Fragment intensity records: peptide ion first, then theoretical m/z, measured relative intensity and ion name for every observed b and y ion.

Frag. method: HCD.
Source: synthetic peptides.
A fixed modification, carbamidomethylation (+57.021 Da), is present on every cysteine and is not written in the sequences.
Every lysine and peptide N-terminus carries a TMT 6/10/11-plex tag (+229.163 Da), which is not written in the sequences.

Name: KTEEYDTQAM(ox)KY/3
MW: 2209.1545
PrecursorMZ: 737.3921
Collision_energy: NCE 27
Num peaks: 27
294.22 3 b1(2+)
343.69 2 y3(2+)
344.74 2 b2(2+)
409.26 11 b3(2+)
443.24 2 y5(2+)
473.78 18 b4(2+)
493.76 2 y6(2+)
539.34 14 y2
555.32 12 b5(2+)
587.43 2 b1
612.83 100 b6(2+)
663.35 25 b7(2+)
686.37 18 y3
727.38 67 b8(2+)
757.41 26 y4
762.90 47 b9(2+)
836.42 11 b10(2+)
885.47 8 y5
946.56 3 b4
986.52 25 y6
1101.54 4 y7
1109.62 3 b5
1224.65 9 b6
1264.61 3 y8
1325.70 3 b7
1393.65 3 y9
1453.76 2 b8

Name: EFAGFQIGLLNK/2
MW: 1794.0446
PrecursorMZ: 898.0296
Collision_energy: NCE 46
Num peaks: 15
359.21 100 b1
376.28 24 y1
490.32 24 y2
506.28 54 b2
577.32 37 b3
603.40 13 y3
634.34 61 b4
716.49 4 y4
773.51 11 y5
781.41 31 b5
886.59 4 y6
909.47 32 b6
1022.55 5 b7
1079.57 8 b8
1192.66 1 b9

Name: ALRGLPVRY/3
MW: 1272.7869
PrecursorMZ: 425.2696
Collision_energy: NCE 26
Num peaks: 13
182.08 17 y1
267.66 17 y4(2+)
285.70 31 b3(2+)
301.21 4 b1
314.21 4 b4(2+)
370.75 43 b5(2+)
414.29 14 b2
419.28 12 b6(2+)
437.25 6 y3
468.81 48 b7(2+)
534.30 100 y4
647.39 7 y5
704.41 38 y6

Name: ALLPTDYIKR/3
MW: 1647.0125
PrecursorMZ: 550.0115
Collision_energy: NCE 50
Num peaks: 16
175.12 47 y1
266.69 1 y2(2+)
301.21 94 b1
323.23 1 y3(2+)
404.77 15 y4(2+)
414.29 100 b2
527.38 53 b3
532.38 3 y2
561.33 5 y7(2+)
645.46 1 y3
725.48 1 b5
808.52 11 y4
840.50 11 b6
923.55 2 y5
1024.60 2 y6
1121.65 10 y7